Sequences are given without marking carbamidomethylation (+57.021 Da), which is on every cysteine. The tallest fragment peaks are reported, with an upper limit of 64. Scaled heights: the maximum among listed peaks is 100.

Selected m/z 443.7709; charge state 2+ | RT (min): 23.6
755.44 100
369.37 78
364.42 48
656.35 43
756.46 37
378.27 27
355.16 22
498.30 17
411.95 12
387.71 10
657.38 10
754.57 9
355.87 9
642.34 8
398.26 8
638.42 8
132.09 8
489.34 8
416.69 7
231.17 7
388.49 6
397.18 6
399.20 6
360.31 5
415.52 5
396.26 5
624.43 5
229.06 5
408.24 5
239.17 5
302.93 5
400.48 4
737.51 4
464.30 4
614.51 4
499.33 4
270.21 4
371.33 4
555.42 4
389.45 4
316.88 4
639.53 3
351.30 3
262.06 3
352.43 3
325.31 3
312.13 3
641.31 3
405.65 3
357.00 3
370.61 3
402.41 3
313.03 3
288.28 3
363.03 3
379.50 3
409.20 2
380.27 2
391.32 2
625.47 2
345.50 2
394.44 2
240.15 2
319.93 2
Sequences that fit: {"IREVGTVL": "very high"}
Modifications: none; Calculated mass: 885.5284 Da; Error: -1.3 ppm; Backbone bonds with an ion: 6 of 7; From protein: Apolipoprotein B-100 (APOB, P04114); Protein's organism: Homo sapiens; Order not shown by the fragments: E3-V4
Fragment annotation: [(132.09, "y1"), (231.17, "y2"), (270.21, "b2"), (369.37, "b7-H2O++"), (378.27, "b7++ or y7-H2O++"), (387.71, "y7++"), (498.30, "b4"), (499.33, "b4 iso1"), (555.42, "b5"), (638.42, "b6-H2O"), (639.53, "b6-H2O iso1"), (656.35, "b6"), (657.38, "b6 iso1"), (737.51, "b7-H2O"), (755.44, "b7"), (756.46, "b7 iso1")]

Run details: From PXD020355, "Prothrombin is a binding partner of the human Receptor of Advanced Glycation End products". Organism: Homo sapiens. Conditions of this sample: material: plasma; extract: pull-down eluate, SDS-PAGE gel band, trypsin and chymotrypsin in-gel digest; fraction: gel spot 35. Digestion of the proteins employed chymotrypsin. Instrument: LTQ Orbitrap, CID. Fragments were measured at unit resolution, so match them within 0.5 m/z.